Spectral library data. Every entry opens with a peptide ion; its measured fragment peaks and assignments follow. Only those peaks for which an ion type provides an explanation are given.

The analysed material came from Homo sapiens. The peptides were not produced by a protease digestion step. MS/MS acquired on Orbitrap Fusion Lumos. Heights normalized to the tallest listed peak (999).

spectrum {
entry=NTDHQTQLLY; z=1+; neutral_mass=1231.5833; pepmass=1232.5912
      Mass     I(rel) annotation
--------------------------------
   110.071        405     imm. H
   216.097         93         b2
   225.098        102  int DH-CO
   253.092        167     int DH
   266.124        330     int HQ
   381.151        156    int DHQ
   440.187        408         a4
   468.182        843         b4
   482.196         89   int TDHQ
   495.229        102   int HQTQ
   568.246        139         a5
   578.230        142     b5-H2O
   579.214        310     b5-NH3
   596.241        999         b5
   669.292         85         a6
   679.278        378     b6-H2O
   680.263        134     b6-NH3
   697.289        549         b6
   797.350        113         a7
   807.336        447     b7-H2O
   808.321        276     b7-NH3
   825.346        694         b7
   910.436        208         a8
   920.420        152     b8-H2O
   921.405        241     b8-NH3
   938.430        567         b8
  1034.483         94     b9-NH3
  1051.511        188         b9
}
Certainty: 99%

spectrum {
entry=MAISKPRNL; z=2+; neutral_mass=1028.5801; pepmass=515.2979
      Mass     I(rel) annotation
--------------------------------
   104.053         63     imm. M
   132.102         12         y1
   175.090        173         a2
   203.085        230         b2
   216.134         88     int SK
   316.168         25         b3
   403.201         24         b4
   499.298        462         y4
   627.392        162         y5
   696.414         22     y6-H2O
   714.424        985         y6
   827.509        713         y7
   898.546        578         y8
  1029.585        999  precursor
}
Certainty: 99%

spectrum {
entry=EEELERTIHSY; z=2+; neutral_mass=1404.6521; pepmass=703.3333
      Mass     I(rel) annotation
--------------------------------
   110.071         64     imm. H
   136.076         34     imm. Y
   182.081         19         y1
   231.097         16         a2
   241.081         15     b2-H2O
   259.092         16         b2
   269.112         39         y2
   388.160         18     y3-H2O
   406.171         58         y3
   776.401         17         y6
   887.409         27         b7
   905.443         27         y7
   972.498         43         a8
   982.477         58     b8-H2O
  1000.492        203         b8
  1018.529         42         y8
  1109.558         75         a9
  1119.540         58     b9-H2O
  1137.550        260         b9
  1147.566         82         y9
  1206.572         56    b10-H2O
  1224.582        156        b10
  1276.622         26        y10
  1405.654        999  precursor
}
Certainty: 99%